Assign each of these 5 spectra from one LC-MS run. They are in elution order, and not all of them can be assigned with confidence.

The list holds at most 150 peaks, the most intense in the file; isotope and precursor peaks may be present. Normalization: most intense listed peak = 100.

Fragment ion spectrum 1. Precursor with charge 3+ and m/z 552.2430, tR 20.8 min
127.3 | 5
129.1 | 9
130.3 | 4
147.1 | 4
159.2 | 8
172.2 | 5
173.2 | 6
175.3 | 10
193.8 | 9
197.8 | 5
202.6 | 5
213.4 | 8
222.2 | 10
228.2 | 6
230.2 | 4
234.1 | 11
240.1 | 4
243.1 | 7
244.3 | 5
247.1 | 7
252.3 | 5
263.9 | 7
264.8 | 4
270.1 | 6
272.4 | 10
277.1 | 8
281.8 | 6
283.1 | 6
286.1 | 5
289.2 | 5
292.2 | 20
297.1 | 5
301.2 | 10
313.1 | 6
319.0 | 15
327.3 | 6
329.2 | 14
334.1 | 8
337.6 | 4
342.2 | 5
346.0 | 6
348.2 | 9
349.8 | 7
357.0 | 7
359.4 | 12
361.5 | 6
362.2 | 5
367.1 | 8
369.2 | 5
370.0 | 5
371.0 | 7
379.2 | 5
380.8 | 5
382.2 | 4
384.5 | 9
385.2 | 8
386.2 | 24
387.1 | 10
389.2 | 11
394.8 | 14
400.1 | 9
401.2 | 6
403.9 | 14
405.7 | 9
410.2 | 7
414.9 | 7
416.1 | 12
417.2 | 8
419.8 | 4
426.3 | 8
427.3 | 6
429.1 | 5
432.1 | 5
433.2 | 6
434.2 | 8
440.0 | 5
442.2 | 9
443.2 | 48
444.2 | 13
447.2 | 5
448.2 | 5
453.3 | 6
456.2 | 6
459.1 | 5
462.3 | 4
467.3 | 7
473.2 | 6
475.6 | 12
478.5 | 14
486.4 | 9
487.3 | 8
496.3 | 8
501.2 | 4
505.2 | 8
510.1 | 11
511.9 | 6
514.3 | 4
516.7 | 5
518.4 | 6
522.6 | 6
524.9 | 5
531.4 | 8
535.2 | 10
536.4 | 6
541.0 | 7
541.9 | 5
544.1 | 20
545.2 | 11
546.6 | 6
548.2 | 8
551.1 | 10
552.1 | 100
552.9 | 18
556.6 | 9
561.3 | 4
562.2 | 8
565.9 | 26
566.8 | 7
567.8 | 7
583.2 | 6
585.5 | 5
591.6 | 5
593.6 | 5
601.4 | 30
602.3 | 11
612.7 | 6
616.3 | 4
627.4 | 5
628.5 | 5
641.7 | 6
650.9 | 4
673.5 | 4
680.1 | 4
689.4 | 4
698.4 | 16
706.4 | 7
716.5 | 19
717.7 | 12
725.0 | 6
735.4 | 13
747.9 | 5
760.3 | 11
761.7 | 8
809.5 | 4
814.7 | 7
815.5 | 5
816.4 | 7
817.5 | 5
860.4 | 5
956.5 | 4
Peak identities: none made
Rank 1: unknown

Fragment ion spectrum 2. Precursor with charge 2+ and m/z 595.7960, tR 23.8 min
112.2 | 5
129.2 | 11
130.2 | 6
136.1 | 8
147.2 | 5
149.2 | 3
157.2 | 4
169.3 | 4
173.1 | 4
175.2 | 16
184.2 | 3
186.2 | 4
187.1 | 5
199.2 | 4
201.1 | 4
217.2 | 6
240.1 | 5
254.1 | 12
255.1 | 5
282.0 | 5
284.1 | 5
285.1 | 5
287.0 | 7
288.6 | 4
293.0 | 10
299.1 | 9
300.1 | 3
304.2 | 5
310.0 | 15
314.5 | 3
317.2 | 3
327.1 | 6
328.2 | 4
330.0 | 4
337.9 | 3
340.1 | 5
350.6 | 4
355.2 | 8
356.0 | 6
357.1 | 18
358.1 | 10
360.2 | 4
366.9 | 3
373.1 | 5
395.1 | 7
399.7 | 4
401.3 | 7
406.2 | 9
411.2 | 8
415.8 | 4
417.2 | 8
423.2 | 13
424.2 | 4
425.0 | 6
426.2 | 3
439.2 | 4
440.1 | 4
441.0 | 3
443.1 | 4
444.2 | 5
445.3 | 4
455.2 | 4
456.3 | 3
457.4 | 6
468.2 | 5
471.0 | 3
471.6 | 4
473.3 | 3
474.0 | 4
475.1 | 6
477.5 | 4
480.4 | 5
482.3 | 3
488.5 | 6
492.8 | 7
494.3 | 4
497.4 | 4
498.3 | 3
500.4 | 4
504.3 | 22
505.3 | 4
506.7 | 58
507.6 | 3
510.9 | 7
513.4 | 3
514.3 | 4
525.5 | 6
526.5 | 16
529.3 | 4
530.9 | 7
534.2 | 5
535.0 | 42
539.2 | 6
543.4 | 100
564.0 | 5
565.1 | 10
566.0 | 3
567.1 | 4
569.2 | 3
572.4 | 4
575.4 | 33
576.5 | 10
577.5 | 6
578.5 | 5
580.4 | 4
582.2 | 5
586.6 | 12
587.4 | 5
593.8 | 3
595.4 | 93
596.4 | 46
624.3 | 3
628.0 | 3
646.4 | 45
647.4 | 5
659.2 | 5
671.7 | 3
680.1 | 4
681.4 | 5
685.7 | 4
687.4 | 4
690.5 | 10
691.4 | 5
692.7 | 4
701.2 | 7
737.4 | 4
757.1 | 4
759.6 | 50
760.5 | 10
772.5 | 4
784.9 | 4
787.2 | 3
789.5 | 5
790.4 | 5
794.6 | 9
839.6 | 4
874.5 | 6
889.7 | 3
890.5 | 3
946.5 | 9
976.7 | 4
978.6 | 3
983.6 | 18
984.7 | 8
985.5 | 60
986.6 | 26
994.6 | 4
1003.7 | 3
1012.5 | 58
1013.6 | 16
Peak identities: 175.2 (y1 +R), 406.2 (y3 +AC(+57.02)), 535.0 (y4 +E), 401.3 (b4), 543.4 (b6 +AA), 586.6 (precursor-H2O^2)
Rank 1: IEASAAIEAC(+57.02)R
P(correct): 0.45

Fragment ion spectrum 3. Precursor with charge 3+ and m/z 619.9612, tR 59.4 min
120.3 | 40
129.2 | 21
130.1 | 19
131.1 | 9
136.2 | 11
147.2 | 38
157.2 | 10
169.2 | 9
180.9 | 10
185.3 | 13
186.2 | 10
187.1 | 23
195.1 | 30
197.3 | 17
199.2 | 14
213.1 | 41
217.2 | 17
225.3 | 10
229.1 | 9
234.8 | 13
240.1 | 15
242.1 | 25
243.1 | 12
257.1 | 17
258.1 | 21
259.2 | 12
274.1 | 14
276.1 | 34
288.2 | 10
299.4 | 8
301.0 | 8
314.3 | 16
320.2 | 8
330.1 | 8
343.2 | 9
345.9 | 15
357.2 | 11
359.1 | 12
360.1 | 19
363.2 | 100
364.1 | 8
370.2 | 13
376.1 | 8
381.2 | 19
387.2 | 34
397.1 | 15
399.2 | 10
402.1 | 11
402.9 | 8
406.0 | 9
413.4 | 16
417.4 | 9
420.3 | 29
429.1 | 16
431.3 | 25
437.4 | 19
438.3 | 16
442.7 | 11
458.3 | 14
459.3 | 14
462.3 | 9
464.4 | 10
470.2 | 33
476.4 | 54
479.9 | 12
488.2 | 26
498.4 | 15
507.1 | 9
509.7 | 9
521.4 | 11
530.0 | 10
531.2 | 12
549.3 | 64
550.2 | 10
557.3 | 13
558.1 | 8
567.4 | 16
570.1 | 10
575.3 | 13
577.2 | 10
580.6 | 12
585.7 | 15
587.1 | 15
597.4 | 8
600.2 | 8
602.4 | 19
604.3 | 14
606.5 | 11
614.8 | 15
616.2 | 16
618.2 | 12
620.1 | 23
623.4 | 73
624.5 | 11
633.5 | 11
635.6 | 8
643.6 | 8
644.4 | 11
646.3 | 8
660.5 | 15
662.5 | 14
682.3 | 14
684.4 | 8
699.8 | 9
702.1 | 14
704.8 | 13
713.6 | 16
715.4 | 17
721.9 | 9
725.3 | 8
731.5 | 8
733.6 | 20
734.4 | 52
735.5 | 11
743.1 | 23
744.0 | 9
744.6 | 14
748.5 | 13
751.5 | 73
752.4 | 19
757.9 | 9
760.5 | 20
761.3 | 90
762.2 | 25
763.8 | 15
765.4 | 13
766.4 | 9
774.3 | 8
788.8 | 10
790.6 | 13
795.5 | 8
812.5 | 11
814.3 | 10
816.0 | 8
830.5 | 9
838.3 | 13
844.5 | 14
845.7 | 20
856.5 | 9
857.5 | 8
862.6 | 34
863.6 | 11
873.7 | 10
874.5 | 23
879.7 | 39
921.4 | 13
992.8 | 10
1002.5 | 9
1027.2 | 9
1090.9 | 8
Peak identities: none made
Rank 1: not identified

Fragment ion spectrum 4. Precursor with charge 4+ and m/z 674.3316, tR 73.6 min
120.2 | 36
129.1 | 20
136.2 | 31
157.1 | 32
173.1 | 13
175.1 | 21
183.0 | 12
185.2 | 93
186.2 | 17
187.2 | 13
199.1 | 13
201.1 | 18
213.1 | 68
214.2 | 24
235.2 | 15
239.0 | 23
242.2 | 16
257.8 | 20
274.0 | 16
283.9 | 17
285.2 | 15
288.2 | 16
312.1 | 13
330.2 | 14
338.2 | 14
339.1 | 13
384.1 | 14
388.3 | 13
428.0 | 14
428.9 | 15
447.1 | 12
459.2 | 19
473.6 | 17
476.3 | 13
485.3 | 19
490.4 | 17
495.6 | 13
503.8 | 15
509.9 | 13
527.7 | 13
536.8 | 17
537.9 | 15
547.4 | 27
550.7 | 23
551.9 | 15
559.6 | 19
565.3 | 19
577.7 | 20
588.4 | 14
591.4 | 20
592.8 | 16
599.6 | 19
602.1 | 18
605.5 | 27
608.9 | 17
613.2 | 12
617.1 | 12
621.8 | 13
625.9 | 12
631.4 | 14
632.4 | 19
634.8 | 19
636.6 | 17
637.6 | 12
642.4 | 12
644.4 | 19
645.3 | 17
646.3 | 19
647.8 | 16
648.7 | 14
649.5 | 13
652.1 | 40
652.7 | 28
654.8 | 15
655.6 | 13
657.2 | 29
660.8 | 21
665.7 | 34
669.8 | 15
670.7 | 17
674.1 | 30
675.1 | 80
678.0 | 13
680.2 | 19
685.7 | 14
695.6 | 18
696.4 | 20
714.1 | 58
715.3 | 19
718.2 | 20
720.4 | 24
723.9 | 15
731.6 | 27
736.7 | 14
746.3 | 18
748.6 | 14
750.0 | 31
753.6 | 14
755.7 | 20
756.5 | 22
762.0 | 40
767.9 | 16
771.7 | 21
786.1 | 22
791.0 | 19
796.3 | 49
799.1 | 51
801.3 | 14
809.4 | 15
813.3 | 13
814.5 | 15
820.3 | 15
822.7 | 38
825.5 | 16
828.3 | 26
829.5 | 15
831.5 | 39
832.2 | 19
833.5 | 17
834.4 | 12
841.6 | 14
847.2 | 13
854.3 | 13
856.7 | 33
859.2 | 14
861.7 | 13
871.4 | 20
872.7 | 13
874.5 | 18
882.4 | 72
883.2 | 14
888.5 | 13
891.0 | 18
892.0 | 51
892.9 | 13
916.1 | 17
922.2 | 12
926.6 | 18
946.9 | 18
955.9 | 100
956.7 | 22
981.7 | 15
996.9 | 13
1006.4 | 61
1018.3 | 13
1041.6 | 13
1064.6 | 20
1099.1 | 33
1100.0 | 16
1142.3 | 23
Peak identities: none made
Rank 1: none found

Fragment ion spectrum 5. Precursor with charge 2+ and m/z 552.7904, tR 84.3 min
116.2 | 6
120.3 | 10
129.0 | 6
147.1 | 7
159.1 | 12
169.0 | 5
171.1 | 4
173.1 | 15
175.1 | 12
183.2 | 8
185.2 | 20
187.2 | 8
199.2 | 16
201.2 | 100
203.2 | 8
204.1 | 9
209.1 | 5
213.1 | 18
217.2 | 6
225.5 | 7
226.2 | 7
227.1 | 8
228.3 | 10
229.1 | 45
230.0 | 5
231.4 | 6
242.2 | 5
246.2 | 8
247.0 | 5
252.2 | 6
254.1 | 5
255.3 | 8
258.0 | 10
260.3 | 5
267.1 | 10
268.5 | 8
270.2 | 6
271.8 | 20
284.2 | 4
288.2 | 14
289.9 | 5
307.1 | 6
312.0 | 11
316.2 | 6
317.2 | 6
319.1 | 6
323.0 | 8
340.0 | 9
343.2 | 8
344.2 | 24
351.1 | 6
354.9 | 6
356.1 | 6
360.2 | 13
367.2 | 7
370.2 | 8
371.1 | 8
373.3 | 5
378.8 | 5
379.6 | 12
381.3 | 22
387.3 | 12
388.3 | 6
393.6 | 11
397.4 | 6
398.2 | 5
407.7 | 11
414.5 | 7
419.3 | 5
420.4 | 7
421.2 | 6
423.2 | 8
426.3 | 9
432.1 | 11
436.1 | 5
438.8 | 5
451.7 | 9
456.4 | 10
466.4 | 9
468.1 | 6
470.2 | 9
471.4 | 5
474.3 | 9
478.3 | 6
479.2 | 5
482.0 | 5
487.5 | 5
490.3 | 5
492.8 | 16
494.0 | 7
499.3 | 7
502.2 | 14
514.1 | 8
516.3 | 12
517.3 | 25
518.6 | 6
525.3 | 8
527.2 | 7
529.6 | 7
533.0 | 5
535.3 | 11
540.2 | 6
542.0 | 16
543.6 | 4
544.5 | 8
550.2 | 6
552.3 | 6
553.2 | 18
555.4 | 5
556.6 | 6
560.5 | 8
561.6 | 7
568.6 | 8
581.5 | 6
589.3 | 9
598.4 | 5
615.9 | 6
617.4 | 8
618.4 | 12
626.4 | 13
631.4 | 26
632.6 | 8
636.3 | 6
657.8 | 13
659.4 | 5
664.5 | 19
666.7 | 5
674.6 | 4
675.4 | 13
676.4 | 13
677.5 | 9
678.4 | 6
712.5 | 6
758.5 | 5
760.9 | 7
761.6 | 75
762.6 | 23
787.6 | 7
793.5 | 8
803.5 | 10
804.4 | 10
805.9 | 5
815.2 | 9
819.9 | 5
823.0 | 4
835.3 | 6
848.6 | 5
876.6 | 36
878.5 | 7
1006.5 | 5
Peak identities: 147.1 (y1 +K), 260.3 (y2 +L), 517.3 (y4 +AW), 664.5 (y5 +F), 761.6 (y6 +P), 381.3 (y6^2), 876.6 (y7 +D), 229.1 (b2 +VE), 344.2 (b3 +D), 659.4 (b6 +PFA), 201.2 (a2), 316.2 (a3), 120.3 (F immonium), 159.1 (W immonium), 762.6 (y6 M+1)
Rank 1: VEDPFAWLK
P(correct): 0.65

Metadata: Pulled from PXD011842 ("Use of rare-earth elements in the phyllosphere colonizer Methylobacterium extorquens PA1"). Organism of origin: Methylorubrum extorquens PA1. The sample: strain: PA1; material: bacterial cells. Enzymatic digestion was performed using trypsin. The peptide ions were fragmented by HCD; the mass spectrometer was Orbitrap Fusion. The fragment scans are low resolution (about ±0.5 m/z).